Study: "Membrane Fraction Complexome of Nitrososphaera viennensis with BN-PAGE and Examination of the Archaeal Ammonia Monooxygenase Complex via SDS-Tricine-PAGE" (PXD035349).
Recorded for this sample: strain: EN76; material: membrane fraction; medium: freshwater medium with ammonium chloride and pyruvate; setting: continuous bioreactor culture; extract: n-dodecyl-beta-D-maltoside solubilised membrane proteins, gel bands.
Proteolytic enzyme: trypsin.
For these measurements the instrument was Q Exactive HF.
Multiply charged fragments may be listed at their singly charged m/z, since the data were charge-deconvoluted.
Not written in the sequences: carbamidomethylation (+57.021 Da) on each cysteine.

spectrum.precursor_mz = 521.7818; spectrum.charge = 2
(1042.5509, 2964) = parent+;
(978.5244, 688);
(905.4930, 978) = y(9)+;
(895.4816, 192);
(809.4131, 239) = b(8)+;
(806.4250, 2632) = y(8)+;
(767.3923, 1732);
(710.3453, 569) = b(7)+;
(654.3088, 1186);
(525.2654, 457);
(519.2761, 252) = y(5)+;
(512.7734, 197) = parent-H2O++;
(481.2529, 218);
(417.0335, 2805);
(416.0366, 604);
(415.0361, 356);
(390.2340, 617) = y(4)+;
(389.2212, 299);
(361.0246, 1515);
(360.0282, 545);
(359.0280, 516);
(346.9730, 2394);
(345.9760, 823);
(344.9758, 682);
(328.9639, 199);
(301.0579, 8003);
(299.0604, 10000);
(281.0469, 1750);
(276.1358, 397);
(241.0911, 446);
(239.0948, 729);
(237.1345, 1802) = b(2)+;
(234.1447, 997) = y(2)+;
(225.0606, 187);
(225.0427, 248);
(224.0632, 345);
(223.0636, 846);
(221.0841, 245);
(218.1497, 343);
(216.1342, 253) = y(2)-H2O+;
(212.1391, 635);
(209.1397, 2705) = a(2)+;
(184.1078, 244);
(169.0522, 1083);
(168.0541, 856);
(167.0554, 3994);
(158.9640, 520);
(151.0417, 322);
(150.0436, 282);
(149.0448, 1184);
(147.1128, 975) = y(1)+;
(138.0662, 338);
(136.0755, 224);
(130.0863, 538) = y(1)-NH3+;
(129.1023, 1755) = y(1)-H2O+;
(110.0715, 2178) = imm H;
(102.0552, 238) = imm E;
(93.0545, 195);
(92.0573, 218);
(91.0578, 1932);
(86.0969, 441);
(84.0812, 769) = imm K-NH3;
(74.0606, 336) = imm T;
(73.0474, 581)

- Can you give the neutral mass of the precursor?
  Result 1041.549 Da; calc: (m/z − 1.00728) × 2.

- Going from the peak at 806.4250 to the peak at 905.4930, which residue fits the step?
  Observed 99.0680, residue mass 99.0684, matched to valine (V).

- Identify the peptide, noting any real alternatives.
  HVSTVEGVSK (0.99)

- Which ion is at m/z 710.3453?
  Ion: b(7)+. m/z: 710.3453. Corresponds to the first 7 residues (HVSTVEG), charge 1+.